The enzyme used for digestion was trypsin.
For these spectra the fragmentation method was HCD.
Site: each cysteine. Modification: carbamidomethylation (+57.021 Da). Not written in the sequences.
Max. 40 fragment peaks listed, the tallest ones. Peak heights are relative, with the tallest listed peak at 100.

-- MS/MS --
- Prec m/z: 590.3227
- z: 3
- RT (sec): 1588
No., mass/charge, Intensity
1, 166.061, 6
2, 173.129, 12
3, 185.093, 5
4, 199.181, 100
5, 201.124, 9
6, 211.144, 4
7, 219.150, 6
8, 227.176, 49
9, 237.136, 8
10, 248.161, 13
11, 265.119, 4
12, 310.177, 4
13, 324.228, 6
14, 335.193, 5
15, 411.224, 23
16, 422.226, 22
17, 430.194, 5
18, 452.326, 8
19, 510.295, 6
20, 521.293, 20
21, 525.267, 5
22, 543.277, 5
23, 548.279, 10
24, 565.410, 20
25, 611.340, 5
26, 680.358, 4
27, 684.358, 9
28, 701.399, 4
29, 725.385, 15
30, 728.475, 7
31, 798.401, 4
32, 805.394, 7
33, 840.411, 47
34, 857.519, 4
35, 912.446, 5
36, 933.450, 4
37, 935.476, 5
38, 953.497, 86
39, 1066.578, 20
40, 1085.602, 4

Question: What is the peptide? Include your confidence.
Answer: KPLLIYENNYVSSTK
Estimated probability: 0.99

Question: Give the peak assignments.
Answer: [(248.161, "y2"), (324.228, "int PLL"), (335.193, "y3"), (422.226, "y4"), (452.326, "b4"), (521.293, "y5"), (565.410, "b5"), (684.358, "y6"), (728.475, "b6"), (798.401, "y7"), (857.519, "b7"), (912.446, "y8"), (1085.602, "b9")]
Probable second peptide in the scan: ILIDNTVYTK (2+), giving b2 227.176, y3 411.224, y4 510.295, y5 611.340, y6 725.385, y7 840.411, y8 953.497, y9 1066.578